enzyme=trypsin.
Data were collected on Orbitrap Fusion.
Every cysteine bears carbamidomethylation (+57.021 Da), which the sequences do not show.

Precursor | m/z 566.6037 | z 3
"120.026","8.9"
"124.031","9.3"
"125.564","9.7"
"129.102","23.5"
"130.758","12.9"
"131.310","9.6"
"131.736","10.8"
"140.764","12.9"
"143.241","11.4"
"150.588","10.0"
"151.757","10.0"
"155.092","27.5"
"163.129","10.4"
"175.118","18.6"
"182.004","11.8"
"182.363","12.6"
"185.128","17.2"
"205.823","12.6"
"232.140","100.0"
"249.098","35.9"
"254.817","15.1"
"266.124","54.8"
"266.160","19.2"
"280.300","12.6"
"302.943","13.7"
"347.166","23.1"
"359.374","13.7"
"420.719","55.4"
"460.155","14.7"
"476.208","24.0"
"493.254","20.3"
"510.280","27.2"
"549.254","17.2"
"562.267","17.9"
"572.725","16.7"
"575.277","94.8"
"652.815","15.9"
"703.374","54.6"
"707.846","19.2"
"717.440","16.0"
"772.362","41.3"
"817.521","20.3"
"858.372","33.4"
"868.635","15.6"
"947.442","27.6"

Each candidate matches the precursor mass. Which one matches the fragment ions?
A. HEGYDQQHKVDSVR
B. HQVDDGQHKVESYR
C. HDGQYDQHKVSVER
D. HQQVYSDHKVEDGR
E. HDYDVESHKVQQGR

HQQVYSDHKVEDGR, candidate D. Matched b and y ions by option: 1 for A, 2 for B, 1 for C, 12 for D and 2 for E.

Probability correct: 0.99
Annotated peaks:
- 175.118: y1+
- 232.140: y2+
- 249.098: b2-NH3+
- 266.124: b2+
- 266.160: int(HK)
- 347.166: y3+
- 420.719: y7++
- 476.208: y4+
- 493.254: b4+
- 562.267: b9++
- 575.277: y5+
- 652.815: y11++
- 703.374: y6+
- 772.362: y13-NH3++
- 858.372: b7+